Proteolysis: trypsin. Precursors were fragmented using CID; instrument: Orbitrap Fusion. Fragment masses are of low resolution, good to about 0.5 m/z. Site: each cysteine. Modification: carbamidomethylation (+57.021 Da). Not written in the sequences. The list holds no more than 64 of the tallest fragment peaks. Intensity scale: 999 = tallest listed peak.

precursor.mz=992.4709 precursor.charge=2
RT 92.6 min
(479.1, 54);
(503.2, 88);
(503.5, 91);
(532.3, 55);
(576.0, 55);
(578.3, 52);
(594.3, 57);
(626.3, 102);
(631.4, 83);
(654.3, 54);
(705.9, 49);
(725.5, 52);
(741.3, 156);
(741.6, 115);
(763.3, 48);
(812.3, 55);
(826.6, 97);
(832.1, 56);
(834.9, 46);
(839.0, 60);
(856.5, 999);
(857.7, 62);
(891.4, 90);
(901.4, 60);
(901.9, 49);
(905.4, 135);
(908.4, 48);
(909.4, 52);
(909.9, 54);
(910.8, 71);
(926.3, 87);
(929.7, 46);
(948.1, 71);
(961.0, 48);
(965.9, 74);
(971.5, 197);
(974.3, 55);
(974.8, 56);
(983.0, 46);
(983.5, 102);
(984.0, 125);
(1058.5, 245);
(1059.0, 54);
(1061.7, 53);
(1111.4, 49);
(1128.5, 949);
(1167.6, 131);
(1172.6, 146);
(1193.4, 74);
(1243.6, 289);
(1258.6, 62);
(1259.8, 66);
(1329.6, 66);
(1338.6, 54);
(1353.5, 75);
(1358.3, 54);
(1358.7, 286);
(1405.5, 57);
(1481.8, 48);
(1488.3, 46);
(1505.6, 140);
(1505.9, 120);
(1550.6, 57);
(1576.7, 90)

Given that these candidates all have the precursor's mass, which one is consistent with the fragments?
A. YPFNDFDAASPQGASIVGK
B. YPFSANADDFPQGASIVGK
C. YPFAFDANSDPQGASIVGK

Final answer: C, YPFAFDANSDPQGASIVGK.

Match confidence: 0.99
Identified fragments:
* 479.1 = b4+
* 503.5 = y5+
* 626.3 = b5+
* 631.4 = y7+
* 741.3 = b6+
* 812.3 = b7+
* 856.5 = y9+
* 857.7 = y9+ M+1
* 908.4 = b8-H2O+
* 909.4 = b8-NH3+
* 926.3 = b8+
* 971.5 = y10+
* 983.5 = p-H2O++
* 1058.5 = y11+
* 1111.4 = b10-NH3+
* 1128.5 = b10+
* 1172.6 = y12+
* 1243.6 = y13+
* 1353.5 = b12+
* 1358.7 = y14+
* 1481.8 = b14+
* 1505.6 = y15+
* 1550.6 = b15-H2O+
* 1576.7 = y16+